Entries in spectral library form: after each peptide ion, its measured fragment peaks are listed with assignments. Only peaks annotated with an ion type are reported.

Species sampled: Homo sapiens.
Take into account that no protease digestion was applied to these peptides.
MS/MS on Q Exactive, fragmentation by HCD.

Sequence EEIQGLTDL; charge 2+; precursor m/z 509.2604
74.061	8	immonium T
84.045	5	immonium E-H2O
86.097	100	immonium L/I
88.040	4	immonium D
101.071	6	immonium Q
102.055	5	a1
132.102	48	y1
143.118	6	internal GL-CO
171.113	4	internal GL
186.087	3	internal QG
189.087	5	internal TD-CO
199.071	2	internal TD-H2O
215.139	4	internal LT
217.082	25	internal TD
229.118	6	y2-H2O
231.098	7	a2
241.082	6	b2-H2O
242.150	8	internal IQ
243.132	3	internal EI
247.129	24	y2
254.150	3	internal GLT-H2O
259.093	12	b2
272.160	3	internal GLT
299.171	5	internal IQG
330.166	2	y3-H2O
348.177	7	y3
354.165	6	b3-H2O
371.190	2	internal EIQ
372.175	4	b3
482.220	3	b4-H2O
539.247	10	b5-H2O
557.257	9	b5
670.341	3	b6
Reliability: 0.99

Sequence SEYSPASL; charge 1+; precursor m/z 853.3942
70.066	9	immonium P
86.097	12	immonium L/I
132.102	4	y1
136.076	11	immonium Y
141.102	5	internal PA-CO
169.097	25	internal PA
185.092	3	internal SP
189.088	2	a2
201.125	3	y2-H2O
217.082	12	b2
219.135	9	y2
238.119	3	internal SPA-H2O
251.102	7	internal YS
256.129	19	internal SPA
290.171	3	y3
343.162	5	internal SPAS
369.214	12	y4-H2O
380.146	9	b3
387.224	100	y4
419.194	2	internal YSPA
449.166	5	b4-H2O
467.178	11	b4
474.256	19	y5
546.220	2	b5-H2O
564.234	2	b5
617.255	5	b6-H2O
635.264	5	b6
637.316	3	y6
722.294	3	b7
Reliability: 0.99

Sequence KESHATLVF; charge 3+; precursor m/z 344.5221
72.082	51	immonium V
74.061	2	immonium T
84.045	2	immonium E-H2O
84.081	12	immonium K-NH3
86.097	50	immonium L/I
102.055	2	immonium E
110.072	3	immonium H
120.081	100	immonium F
166.086	65	y1
173.092	2	b3++
185.165	13	internal LV-CO
213.160	9	internal LV
215.139	2	internal TL
277.139	3	b5++
318.658	23	b6-H2O++
327.664	19	b6++
375.200	11	b7-H2O++
384.206	14	b7++
482.235	3	b4
553.271	3	b5
636.309	10	b6-H2O
654.320	11	b6
739.410	2	a7
749.392	5	b7-H2O
767.404	12	b7
Reliability: 0.99